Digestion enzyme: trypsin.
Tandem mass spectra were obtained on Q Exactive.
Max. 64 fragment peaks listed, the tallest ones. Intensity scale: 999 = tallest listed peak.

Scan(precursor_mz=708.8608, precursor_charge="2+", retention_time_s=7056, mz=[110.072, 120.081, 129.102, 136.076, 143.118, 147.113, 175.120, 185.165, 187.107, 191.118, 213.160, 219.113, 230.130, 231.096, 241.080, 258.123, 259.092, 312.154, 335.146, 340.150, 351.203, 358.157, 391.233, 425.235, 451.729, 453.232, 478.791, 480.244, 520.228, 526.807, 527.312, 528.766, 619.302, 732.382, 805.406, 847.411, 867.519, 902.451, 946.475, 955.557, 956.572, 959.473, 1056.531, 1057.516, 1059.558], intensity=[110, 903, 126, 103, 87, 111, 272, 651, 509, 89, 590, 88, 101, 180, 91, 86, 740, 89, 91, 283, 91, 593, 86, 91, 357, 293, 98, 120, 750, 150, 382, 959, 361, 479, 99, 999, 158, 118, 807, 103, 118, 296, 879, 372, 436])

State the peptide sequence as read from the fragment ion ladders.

Charge 2+ and m/z 708.8608 put the neutral mass of the precursor at 1415.707 Da.

Series: y; read from: C-terminus; start: water plus a proton (19.018):
y1 175.120: +156.102 = R
y2 335.146: +160.026 = C(+57.02)
y4 520.228: +185.082 = possibly A + N, or G + Q
y5 619.302: +99.074 = V
y6 732.382: +113.080 = L/I
y7 847.411: +115.029 = D
y8 946.475: +99.064 = V
y9 1059.558: +113.083 = L/I
The whole peptide (MH+) lies 357.16 above the last y ion, matching a gap (residues unknown)

b ions read from the N-terminal end; the starting point is a proton (1.007):
b2 259.092: +258.085 = tentatively E + E
b3 358.157: +99.065 = V

Partial sequence: [258.085]VLVDLV[185.082]C[Carbamidomethyl]R. I and L are not distinguished.

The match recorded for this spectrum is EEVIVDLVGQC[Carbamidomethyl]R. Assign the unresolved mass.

258.085 Da is EE, whose residues add up to 258.085.
185.082 Da is GQ, whose residues add up to 185.080.
Total: 1415.708 Da calculated, 1415.707 Da from the precursor.

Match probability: 99%
Peak annotations: 847.411 = y7 | 946.475 = y8 | 520.228 = y4 | 259.092 = b2 | 185.165 = VI-CO internal | 358.157 = b3 | 213.160 = VI internal | 732.382 = y6 | 1059.558 = y9 | 619.302 = y5 | 453.232 = b4-H2O | 340.150 = b3-H2O | 175.120 = y1 | 231.096 = a2 | 241.080 = b2-H2O | 335.146 = y2